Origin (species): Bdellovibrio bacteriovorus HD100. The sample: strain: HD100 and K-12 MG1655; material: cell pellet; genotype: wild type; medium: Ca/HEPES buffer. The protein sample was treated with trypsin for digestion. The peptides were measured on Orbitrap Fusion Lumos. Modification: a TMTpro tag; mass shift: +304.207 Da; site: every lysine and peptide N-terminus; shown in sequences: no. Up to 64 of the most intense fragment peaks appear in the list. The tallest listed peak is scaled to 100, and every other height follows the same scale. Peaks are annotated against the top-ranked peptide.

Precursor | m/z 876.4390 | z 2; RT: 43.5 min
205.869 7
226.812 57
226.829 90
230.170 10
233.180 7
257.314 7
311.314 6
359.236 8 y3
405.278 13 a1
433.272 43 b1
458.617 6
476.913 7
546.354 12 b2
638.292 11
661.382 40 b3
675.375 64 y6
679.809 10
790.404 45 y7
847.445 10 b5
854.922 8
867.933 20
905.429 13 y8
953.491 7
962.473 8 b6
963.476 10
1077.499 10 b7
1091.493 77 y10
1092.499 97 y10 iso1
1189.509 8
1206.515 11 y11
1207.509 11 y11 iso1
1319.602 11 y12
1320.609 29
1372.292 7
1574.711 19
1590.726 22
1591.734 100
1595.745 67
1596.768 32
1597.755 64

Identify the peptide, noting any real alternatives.
QLDGEDDNTTIAR - near certain

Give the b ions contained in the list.
b1, b2, b3, b5, b6 and b7.

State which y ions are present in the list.
y3, y6, y7, y8, y10, y11 and y12.

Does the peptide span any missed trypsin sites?
No missed sites.